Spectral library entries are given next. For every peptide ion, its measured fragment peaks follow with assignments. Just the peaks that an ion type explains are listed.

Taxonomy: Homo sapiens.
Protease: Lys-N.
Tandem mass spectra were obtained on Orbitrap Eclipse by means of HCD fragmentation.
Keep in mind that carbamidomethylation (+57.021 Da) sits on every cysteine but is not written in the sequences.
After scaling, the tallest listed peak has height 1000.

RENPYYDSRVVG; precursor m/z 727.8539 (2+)
[1298.582,74] "y11",
[1169.560,139] "y10",
[1164.507,167] "b9-NH3",
[1055.509,93] "y9",
[938.401,953] "b7",
[921.361,114] "b7-NH3",
[823.370,76] "b6",
[795.379,81] "a6",
[719.338,665] "p-NH3++",
[690.332,143] "b11++",
[660.320,69] "b5",
[640.808,85] "b10++",
[591.269,107] "b9++",
[517.307,1000] "y5",
[400.191,115] "b3",
[286.151,84] "b2"
How sure: 0.99

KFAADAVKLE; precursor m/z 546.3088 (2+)
[963.499,191] "y9",
[831.468,361] "b8",
[816.449,640] "y8",
[798.444,219] "y8-H2O",
[703.367,1000] "b7",
[675.380,356] "a7",
[604.307,356] "b6",
[537.793,332] "p-NH3++",
[533.267,245] "b5",
[472.782,213] "b9++",
[405.177,185] "int(FAAD)",
[389.240,424] "y3",
[261.144,425] "y2",
[258.107,191] "int(AAD)",
[148.060,189] "y1",
[130.049,168] "y1-H2O",
[120.081,629] "Imm-F"
How sure: 0.99

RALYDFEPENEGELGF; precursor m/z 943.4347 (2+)
[1550.672,339] "b13",
[1522.679,109] "a13",
[1421.642,117] "b12",
[1364.634,134] "b11",
[1235.572,96] "b10",
[1121.516,211] "b9",
[991.441,100] "y9",
[895.430,1000] "b7",
[766.381,140] "b6",
[682.806,96] "b11++",
[656.253,117] "int(PENEGE)",
[619.324,214] "b5",
[470.186,114] "int(EPEN)",
[430.157,59] "int(ENEG)",
[341.145,75] "int(PEN)",
[336.192,73] "y3",
[301.112,56] "int(NEG)",
[227.103,53] "int(EP)",
[223.107,127] "y2",
[187.070,67] "int(EG)",
[166.086,114] "y1",
[120.081,155] "Imm-F"
How sure: 0.99

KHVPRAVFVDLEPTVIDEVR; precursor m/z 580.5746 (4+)
[1149.637,245] "b10",
[929.492,362] "y16++",
[928.509,598] "y8",
[831.460,334] "y7",
[730.405,880] "y6",
[696.895,412] "b12++ 13C",
[696.391,391] "b12++",
[631.871,556] "b11++",
[631.337,1000] "y5",
[575.330,928] "b10++",
[518.256,726] "y4",
[464.759,389] "y8++",
[403.226,249] "y3",
[274.186,309] "y2",
[237.134,609] "int(HV)",
[199.105,268] "int(PT)",
[175.118,387] "y1",
[171.112,453] "int(AV)",
[120.080,759] "Imm-F"
How sure: 0.99